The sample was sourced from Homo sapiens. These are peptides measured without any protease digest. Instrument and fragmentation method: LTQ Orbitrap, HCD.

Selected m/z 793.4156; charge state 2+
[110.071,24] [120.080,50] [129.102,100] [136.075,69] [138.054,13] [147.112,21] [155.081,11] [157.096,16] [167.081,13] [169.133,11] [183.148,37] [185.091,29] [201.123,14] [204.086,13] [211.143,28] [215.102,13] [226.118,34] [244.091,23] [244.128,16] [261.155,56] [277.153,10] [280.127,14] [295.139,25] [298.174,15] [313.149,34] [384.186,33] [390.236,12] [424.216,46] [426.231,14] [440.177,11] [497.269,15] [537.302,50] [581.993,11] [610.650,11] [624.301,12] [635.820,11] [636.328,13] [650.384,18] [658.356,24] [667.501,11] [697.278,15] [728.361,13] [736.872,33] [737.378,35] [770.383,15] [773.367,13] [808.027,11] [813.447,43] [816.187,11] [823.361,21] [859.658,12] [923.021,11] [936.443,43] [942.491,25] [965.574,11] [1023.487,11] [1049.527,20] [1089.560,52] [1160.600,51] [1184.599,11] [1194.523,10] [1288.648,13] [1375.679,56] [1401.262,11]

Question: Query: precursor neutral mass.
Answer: The m/z less the proton mass (1.00728), all multiplied by 2, is 1584.817 Da.

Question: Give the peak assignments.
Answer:
147.112  y1 +K
261.155  y2 +N
424.216  y3 +Y
537.302  y4 +L
650.384  y5 +I
813.447  y6 +Y
942.491  y7 +E
1089.560  y8 +F
1160.600  y9 +A
1288.648  y10 +Q
1375.679  y11 +S
736.872  y12 2+ +P
211.143  b2 +LP
298.174  b3 +S
426.231  b4 +Q
497.269  b5 +A
936.443  b8 +FEY
1049.527  b9 +I
129.102  y1-H2O
244.128  y2-NH3
635.820  y10-H2O 2+
728.361  y12-NH3 2+
183.148  a2
157.096  PS-CO internal
167.081  PS-H2O internal
185.091  PS internal
277.153  YI internal
295.139  PSQ-H2O internal
313.149  PSQ internal
384.186  PSQA internal
390.236  YIL internal
440.177  FEY internal
120.080  Imm-F
136.075  Imm-Y
737.378  y12 2+ iso1

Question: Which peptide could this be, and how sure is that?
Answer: LPSQAFEYILYNK
P(correct): 99%

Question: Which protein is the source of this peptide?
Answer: Pro-cathepsin H (CTSH, P09668), residues 185 to 197.